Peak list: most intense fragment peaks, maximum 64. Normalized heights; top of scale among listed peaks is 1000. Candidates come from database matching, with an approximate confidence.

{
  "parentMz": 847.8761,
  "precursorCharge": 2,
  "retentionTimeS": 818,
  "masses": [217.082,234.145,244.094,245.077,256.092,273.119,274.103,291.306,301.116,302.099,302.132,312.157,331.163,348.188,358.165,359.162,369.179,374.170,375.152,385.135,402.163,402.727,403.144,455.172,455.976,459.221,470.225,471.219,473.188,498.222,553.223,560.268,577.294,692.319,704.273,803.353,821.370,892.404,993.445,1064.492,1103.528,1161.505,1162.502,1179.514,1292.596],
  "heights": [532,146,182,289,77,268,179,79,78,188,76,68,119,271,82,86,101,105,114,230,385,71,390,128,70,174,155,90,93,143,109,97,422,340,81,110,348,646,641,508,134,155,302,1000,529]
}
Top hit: TGN(deam)EIDATAEDTQNSK
Estimated confidence: 80%
Other possibilities: TGNEIDATAEDTQNSK as its M+1 isotope (15%)
The 1 Da shift has two readings: isotope or deamidation.
Protein: Inter-alpha-trypsin inhibitor heavy chain H4-like isoform X1 (LOC113522488, A0A6J3CFW0); Species: Galleria mellonella
Fragment assignments, assuming the first:
- 217.082: int(DT)
- 234.145: y_2+
- 245.077: int(N(deam)E)
- 256.092: b_3-H2O+
- 274.103: b_3+
- 302.099: int(GN(deam)E)
- 302.132: int(TAE)
- 331.163: y_3-NH3+
- 348.188: y_3+
- 375.152: a_4+
- 385.135: b_4-H2O+
- 403.144: b_4+
- 459.221: y_4-NH3+
- 473.188: int(N(deam)EID)
- 498.222: b_5-H2O+
- 560.268: y_5-NH3+
- 577.294: y_5+
- 692.319: y_6+
- 803.353: b_8+
- 821.370: y_7+
- 892.404: y_8+
- 993.445: y_9+
- 1064.492: y_10+
- 1161.505: y_11-H2O+
- 1162.502: y_11-NH3+
- 1179.514: y_11+
- 1292.596: y_12+

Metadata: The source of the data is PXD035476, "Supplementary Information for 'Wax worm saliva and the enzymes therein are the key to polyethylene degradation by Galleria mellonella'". Material from Galleria mellonella was analysed. The study asks whether wax worm (Galleria mellonella larva) saliva and its enzymes oxidize and depolymerize polyethylene. Saliva proteins were profiled by shotgun proteomics, and fractions from size exclusion and ion exchange chromatography were analysed to narrow down candidate oxidases. Saliva diluted in Tris-Cl/NaCl/DTT/glycerol buffer; tryptic peptides separated on Easy-nLC 1000 with PepMap C18 (15 cm), 60 min gradient; Q Exactive HF, data-dependent top-15 HCD, positive mode; Sequest/Proteome Discoverer search. Sample details: material: saliva; time: larva; medium: beeswax. Protease for the digest: trypsin. MS instrument: Q Exactive HF.